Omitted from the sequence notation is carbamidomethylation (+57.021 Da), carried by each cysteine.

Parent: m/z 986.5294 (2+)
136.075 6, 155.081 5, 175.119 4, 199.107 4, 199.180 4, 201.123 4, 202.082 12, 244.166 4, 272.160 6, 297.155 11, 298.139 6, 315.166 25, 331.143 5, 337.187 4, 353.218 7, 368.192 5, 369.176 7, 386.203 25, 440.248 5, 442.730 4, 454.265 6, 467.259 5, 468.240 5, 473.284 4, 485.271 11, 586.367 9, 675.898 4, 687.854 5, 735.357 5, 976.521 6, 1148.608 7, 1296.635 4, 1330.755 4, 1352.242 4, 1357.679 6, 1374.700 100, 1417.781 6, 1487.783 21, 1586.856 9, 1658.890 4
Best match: NSIAVLPETAFQDLQGLR (confidence 99%)
Mods: none; Molecular formula: C87H142N24O28; Monoisotopic mass: 1971.0425 Da; Backbone bonds with an ion: 10 of 17; Source protein: Insulin-like growth factor binding protein, acid labile subunit (A0A8C4ISS9); Residues the ladder does not order: N1-S2, P7-E8, T9-A10, F11-D13, Q15-L17
Interpreted peaks: 175.119 is y1, 201.123 is internal SI, 202.082 is b2, 272.160 is internal SIA, 297.155 is b3-H2O, 298.139 is b3-NH3, 315.166 is b3, 368.192 is b4-H2O, 369.176 is b4-NH3, 386.203 is b4, 467.259 is b5-H2O, 468.240 is b5-NH3, 473.284 is y4, 485.271 is b5, 586.367 is y5, 687.854 is y12 2+, 976.521 is y8, 1148.608 is y10, 1357.679 is y12-NH3, 1374.700 is y12, 1487.783 is y13, 1586.856 is y14

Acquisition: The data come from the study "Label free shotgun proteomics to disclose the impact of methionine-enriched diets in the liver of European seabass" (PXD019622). The sample was sourced from Dicentrarchus labrax. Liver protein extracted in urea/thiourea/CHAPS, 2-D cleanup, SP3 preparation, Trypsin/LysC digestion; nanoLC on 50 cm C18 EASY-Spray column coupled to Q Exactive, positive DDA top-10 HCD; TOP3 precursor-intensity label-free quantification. Sample details: material: liver; time: 85 days of feeding. Digestion was done with trypsin. Acquired on Q Exactive.